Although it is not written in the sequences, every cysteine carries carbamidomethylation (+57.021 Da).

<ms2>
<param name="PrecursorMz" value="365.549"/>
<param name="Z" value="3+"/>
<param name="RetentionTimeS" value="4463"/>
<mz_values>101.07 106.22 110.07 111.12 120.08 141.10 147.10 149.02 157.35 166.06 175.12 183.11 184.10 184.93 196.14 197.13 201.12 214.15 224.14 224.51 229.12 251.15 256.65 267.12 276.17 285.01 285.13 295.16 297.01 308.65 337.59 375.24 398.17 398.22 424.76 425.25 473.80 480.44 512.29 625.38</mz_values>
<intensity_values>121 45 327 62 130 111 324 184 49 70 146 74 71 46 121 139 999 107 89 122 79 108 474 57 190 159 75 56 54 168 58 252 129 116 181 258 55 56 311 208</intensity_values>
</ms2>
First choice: DLQLLHVTR
How sure: firm, 99%
Could also be: none close
PTMs: none
Theoretical neutral mass: 1093.6244 Da
Cleavages seen: 6 of 8
Precursor neutral mass: 1093.625 Da
Order taken from the database: D1-L2, Q3-L4
Identified fragments: imm. Q at 101.07, imm. H at 110.07, y1 at 175.12, a2 at 201.12, b2 at 229.12, int. LH at 251.15, y4^2+ at 256.65, y2 at 276.17, y3 at 375.24, y7-H2O^2+ at 424.76, y7-NH3^2+ at 425.25, y4 at 512.29, y5 at 625.38

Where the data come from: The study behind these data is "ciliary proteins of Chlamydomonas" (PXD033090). The sample under study is from Chlamydomonas reinhardtii. Sample details: strain: 21gr (CC-1690, mt+); genotype: wild type; material: cilia. Proteolytic enzyme: trypsin. For these measurements the instrument was Q Exactive HF and fragmentation was done by HCD.